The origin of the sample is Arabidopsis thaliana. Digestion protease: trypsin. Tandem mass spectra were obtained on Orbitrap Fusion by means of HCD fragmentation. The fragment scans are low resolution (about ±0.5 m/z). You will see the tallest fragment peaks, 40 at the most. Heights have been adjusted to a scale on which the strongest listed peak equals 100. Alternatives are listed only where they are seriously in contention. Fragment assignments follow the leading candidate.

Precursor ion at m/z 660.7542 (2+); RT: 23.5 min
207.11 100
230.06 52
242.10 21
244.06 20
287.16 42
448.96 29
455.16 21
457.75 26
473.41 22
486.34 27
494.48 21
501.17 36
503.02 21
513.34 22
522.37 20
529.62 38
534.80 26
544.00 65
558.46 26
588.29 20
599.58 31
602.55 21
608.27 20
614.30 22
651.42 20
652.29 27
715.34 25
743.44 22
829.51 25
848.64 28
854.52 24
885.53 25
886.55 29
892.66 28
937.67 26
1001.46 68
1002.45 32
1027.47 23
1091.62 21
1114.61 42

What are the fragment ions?
ion	m/z
y2	207.11
b3	230.06
b4	287.16
b6-18	455.16
b6	473.41
b10(2+)	501.17
b7	602.55
y7	848.64
b9	854.52
b10	1001.46
b10+i	1002.45
y10	1091.62
b11	1114.61

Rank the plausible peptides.
DGGGGEEDHM[Oxidation]ITS
Estimated confidence: 0.99
Alternative assignments: n/a

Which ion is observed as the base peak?
The peak at m/z 207.11 is y2: the last 2 residues (TS), charge 1+.

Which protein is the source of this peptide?
Serine/threonine protein phosphatase 2A 57 kDa regulatory subunit B' beta isoform (B'BETA, O04376), residues 487 to 499.

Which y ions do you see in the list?
y2, y7 and y10.